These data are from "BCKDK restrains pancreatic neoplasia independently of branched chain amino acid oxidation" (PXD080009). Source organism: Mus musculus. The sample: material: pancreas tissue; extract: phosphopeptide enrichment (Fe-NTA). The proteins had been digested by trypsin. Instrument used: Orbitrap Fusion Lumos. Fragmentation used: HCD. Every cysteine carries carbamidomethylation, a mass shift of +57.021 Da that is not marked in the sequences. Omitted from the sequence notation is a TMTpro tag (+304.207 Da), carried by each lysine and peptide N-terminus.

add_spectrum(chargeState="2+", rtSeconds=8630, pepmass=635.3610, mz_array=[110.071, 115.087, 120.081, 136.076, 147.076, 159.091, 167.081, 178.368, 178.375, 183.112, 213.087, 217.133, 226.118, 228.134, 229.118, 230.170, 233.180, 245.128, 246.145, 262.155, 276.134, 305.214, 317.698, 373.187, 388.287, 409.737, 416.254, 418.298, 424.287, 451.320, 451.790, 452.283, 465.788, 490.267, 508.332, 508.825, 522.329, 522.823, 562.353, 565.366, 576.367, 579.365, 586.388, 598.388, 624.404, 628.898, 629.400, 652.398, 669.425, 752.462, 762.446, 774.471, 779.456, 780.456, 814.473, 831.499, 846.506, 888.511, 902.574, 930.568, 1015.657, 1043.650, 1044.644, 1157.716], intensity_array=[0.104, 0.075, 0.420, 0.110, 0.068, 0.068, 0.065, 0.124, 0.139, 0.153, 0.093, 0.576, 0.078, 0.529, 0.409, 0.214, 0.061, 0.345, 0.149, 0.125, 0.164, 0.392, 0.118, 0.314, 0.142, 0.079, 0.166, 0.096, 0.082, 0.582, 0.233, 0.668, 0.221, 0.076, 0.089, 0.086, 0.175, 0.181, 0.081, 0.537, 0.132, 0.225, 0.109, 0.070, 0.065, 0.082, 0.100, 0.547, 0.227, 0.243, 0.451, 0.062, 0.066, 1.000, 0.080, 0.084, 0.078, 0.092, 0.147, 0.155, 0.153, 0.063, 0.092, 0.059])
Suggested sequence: FLSQPFQV, 95%
Modifications: only the fixed ones
Formula: C55[13C]7H93N11[15N]2O15
Precursor error: -1.2 ppm
Share of listed intensity explained: 46%
Source protein: ATP synthase F(1) complex catalytic subunit beta, mitochondrial (Atp5f1b, P56480)
Specificity: one end was not made by the enzyme
Stretches of unproven order: P5-F6, Q7-V8
Fragment matches: b4 = 780.456; b1 = 452.283; b3 = 652.398; b2 = 565.366; y2-H2O = 228.134; b4-H2O = 762.446; imm F = 120.081; y2-NH3 = 229.118; whole tag = 305.214; int(QPF) = 373.187; a4 = 752.462; y2 = 246.145; a1 = 424.287; y4 = 490.267; a3 = 624.404